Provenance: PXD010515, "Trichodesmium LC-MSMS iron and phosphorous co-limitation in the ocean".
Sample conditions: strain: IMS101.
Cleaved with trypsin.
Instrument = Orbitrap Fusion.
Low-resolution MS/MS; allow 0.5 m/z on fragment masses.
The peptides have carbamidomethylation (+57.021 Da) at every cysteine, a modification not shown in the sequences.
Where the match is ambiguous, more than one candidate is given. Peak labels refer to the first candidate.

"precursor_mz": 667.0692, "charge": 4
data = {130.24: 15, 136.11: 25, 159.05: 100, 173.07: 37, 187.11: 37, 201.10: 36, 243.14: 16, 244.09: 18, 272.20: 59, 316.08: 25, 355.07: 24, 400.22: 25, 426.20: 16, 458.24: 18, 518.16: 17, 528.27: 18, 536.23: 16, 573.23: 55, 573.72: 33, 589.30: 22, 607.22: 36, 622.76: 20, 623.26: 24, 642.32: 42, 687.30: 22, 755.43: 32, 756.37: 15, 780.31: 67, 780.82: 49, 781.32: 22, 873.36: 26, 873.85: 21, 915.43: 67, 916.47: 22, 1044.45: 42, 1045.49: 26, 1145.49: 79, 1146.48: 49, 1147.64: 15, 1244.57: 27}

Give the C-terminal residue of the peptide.
Arginine, i.e. R.

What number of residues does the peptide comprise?
It contains 23 residues.

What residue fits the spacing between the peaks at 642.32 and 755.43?
Between the peaks lies a gap of 113.11, matching leucine or isoleucine (L/I), for which the residue mass is 113.08.

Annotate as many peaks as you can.
136.11 imm(Y); 159.05 imm(W); 173.07 a2; 201.10 b2; 272.20 y2; 400.22 y3; 458.24 y7 2+; 518.16 b5-H2O; 528.27 y4; 536.23 b5; 573.23 b11-H2O 2+ or y9 2+; 589.30 b6-H2O; 607.22 b6; 623.26 y10 2+; 642.32 y5; 687.30 y11 2+ or y17 3+; 755.43 y6; 756.37 y6 iso1; 780.31 y13 2+; 873.36 y14 2+; 915.43 y7; 916.47 y7 iso1; 1044.45 y8; 1045.49 y8 iso1; 1145.49 y9; 1146.48 y9 iso1; 1244.57 y10

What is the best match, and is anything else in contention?
#1 AEYTAAIEAWGEEVTECLNQKPR (99%)

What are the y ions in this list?
y2, y3, y4, y5, y6, y7, y8, y9, y10, y13 and y14.